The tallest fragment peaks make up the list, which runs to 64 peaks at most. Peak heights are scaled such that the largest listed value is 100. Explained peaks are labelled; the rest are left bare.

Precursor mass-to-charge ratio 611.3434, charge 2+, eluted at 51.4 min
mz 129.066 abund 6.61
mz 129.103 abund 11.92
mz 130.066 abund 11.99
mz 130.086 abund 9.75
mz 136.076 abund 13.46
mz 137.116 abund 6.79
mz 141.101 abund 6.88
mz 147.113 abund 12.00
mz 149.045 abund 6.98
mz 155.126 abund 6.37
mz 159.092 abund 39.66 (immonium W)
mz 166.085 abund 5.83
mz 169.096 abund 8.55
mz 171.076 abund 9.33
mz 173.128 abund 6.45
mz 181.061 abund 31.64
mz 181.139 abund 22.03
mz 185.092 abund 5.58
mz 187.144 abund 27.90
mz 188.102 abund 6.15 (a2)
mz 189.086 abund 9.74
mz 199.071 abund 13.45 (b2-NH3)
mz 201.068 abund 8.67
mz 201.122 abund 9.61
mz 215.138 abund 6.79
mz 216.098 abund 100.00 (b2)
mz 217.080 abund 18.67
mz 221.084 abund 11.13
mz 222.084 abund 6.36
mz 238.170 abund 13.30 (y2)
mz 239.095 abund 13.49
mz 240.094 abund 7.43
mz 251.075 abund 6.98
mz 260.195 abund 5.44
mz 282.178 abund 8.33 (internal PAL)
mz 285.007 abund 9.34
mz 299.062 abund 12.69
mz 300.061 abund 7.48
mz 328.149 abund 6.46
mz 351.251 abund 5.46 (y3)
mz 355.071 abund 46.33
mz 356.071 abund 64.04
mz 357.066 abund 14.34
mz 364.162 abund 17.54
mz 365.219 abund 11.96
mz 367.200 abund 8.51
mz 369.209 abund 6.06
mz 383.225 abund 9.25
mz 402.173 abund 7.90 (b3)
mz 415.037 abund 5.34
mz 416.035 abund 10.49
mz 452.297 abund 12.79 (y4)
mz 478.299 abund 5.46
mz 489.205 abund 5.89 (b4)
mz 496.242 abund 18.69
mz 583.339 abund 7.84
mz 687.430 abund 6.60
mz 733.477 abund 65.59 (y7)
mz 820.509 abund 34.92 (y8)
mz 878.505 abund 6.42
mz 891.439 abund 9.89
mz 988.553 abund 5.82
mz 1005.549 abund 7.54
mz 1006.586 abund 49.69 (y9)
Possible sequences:
* SQWSPALTISK[Label:2H(4)]: confident
PTMs: a SILAC label on K11; Formula: C55H84[2H]4N14O17; Theoretical neutral mass: 1220.6703 Da; Share of listed intensity explained: 37%; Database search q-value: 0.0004; Measured neutral mass: 1220.672 Da

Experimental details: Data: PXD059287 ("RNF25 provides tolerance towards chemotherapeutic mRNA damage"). The analysed material came from Homo sapiens. Sample conditions: strain: HAP1; material: cells; dose: 5 µM; time: 4 hours; extract: diGly (ubiquitin remnant) peptide enrichment. For digestion, trypsin was used. MS/MS on Q Exactive Plus, fragmentation by HCD.